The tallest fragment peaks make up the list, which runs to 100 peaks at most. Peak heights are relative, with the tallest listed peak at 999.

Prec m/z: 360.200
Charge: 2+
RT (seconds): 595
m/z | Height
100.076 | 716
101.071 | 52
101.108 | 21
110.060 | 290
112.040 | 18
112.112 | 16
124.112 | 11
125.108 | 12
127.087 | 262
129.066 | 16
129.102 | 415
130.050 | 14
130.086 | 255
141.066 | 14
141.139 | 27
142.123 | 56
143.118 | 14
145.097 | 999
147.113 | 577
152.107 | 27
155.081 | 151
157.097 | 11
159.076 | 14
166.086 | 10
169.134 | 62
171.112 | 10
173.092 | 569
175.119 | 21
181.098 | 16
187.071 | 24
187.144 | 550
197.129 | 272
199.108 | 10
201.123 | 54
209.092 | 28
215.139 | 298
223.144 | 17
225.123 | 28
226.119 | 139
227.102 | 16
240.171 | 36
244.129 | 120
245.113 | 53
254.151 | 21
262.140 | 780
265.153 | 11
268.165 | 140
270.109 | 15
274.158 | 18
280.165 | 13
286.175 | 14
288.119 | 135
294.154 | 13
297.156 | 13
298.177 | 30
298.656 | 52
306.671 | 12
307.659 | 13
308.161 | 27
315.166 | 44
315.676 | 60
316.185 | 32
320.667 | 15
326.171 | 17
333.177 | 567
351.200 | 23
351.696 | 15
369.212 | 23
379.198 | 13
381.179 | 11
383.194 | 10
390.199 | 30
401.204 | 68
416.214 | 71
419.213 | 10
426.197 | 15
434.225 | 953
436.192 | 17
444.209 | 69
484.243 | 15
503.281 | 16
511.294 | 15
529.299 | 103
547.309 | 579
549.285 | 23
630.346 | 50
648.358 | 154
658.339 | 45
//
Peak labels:
| m/z | ion |
|---|---|
| 147.113 | y1 |
| 262.140 | y2 |
| 333.177 | y3 |
| 434.225 | y4 |
| 547.309 | y5 |
| 274.158 | y5^2 |
| 648.358 | y6 |
| 173.092 | b2 |
| 286.175 | b3 |
| 129.102 | y1-H2O |
| 130.086 | y1-NH3 |
| 244.129 | y2-H2O |
| 245.113 | y2-NH3 |
| 315.166 | y3-H2O |
| 416.214 | y4-H2O |
| 529.299 | y5-H2O |
| 265.153 | y5-H2O^2 |
| 630.346 | y6-H2O |
| 315.676 | y6-H2O^2 |
| 155.081 | b2-H2O |
| 268.165 | b3-H2O |
| 369.212 | b4-H2O |
| 145.097 | a2 |
| 159.076 | AD-CO internal |
| 187.071 | AD internal |
| 187.144 | TL-CO internal |
| 197.129 | TL-H2O internal |
| 215.139 | TL internal |
| 270.109 | TAD-H2O internal |
| 288.119 | TAD internal |
| 298.177 | TLT-H2O internal |
| 316.185 | TLT internal |
| 401.204 | LTAD internal |
| 101.108 | imm K |
Possible sequences:
1) ATLTADK, moderate, 80%
2) ATITADK, very weak, 15%
Neutral mass: 718.385 Da

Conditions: The proteins underwent trypsin digestion. Instrument: Q Exactive HF (fragmentation by HCD).